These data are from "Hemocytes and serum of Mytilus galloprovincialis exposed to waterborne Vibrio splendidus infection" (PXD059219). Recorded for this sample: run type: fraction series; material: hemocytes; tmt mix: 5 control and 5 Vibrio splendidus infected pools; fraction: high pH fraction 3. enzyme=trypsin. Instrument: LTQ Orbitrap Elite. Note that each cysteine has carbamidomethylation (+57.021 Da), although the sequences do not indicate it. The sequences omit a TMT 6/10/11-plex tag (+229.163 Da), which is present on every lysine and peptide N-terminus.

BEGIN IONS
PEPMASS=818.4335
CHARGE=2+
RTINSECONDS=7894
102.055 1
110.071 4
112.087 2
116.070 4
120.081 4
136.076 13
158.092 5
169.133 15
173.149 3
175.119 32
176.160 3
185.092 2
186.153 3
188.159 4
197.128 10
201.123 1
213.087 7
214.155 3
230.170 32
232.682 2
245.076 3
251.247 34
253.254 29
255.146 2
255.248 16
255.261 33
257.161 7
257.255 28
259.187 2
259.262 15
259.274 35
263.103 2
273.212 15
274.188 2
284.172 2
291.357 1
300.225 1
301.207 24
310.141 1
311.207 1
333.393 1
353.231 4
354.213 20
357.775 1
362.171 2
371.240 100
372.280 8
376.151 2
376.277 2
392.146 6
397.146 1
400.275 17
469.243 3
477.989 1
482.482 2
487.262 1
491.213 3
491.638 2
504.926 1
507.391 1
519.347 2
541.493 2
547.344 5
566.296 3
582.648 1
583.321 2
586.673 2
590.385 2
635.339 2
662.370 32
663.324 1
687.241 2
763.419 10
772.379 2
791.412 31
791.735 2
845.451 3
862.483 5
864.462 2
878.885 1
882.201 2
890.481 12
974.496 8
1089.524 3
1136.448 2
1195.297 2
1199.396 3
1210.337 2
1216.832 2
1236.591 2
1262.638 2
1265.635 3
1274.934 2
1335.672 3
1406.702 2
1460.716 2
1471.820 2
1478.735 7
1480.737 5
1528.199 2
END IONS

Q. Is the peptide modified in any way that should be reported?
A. Negative.

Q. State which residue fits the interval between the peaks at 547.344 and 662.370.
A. Delta = 115.026; match: aspartate (D) (residue mass 115.027).

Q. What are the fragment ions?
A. 175.119 is y_1, 274.188 is y_2, 371.240 is y_3, 583.321 is y_5, 845.451 is y_7, 974.496 is y_8, 1089.524 is y_9, 1236.591 is y_10, 1335.672 is y_11, 301.207 is b_1, 400.275 is b_2, 547.344 is b_3, 662.370 is b_4, 791.412 is b_5, 890.481 is b_6, 1265.635 is b_9, 158.092 is y_1-NH3, 257.161 is y_2-NH3, 353.231 is y_3-H2O, 354.213 is y_3-NH3, 469.243 is y_4-NH3, 566.296 is y_5-NH3, 273.212 is a_1, 372.280 is a_2, 519.347 is a_3, 763.419 is a_5, 862.483 is a_6, 169.133 is int PV-CO, 185.092 is int PD-CO, 197.128 is int PV, 213.087 is int PD, 245.076 is int DE, 263.103 is int FD, 310.141 is int PDP, 362.171 is int VFD, 376.151 is int YPD, 392.146 is int FDE, 491.213 is int VFDE, 102.055 is immonium E, 112.087 is immonium R-NH3, 120.081 is immonium F, 136.076 is immonium Y, 230.170 is cleaved tag

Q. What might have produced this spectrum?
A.
1. AVFDEVYPDPVR, probability 99%